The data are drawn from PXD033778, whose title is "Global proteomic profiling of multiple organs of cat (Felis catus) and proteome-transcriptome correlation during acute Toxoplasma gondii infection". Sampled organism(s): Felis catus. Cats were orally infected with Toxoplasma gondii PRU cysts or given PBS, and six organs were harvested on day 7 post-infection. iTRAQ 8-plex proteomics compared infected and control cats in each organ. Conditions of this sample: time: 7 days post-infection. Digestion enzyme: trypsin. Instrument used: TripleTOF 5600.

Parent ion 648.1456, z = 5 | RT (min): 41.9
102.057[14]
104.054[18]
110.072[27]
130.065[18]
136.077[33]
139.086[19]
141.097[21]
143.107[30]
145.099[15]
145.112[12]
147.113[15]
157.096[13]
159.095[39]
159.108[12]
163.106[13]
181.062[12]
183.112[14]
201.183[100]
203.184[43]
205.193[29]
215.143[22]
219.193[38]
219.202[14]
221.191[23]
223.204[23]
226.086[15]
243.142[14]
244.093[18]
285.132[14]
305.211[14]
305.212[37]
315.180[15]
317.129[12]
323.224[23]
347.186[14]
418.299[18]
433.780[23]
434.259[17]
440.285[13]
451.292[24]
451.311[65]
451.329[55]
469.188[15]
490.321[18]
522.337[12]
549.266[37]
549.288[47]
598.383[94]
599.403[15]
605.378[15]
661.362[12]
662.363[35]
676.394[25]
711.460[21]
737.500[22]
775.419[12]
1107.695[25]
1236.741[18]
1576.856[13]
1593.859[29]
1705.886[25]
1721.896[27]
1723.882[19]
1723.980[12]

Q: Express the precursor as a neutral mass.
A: 3235.692 Da, from (m/z − 1.00728) × 5.

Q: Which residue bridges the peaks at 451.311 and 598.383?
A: With a residue mass of 147.068, phenylalanine (F) matches the gap of 147.072.

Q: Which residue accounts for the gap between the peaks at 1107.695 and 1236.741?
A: Gap 129.046: glutamate (E), residue mass 129.043.

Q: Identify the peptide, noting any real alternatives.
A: [+304.2054]-K[+304.2054]ELQENQDEIENMMNAIFK[+304.2054] (confidence 0.99)

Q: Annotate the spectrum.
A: imm M (104.054), whole tag (305.211), b2++ (433.780), y1 (451.311), b3++ (490.321), y2 (598.383), y3 (711.460), b1 (737.500), b4 (1107.695), b5 (1236.741), b8-NH3 (1576.856), b8 (1593.859), b9-NH3 (1705.886)

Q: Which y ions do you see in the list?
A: y1, y2 and y3.

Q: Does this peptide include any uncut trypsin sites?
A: 1, on the C-terminal side of K1.

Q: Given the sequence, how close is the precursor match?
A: m/z calculated: 648.1470. Resulting error: -2.1 ppm.

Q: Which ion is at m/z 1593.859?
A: For m/z 1593.859, the assignment is b8: the first 8 residues (KELQENQD), charge 1+.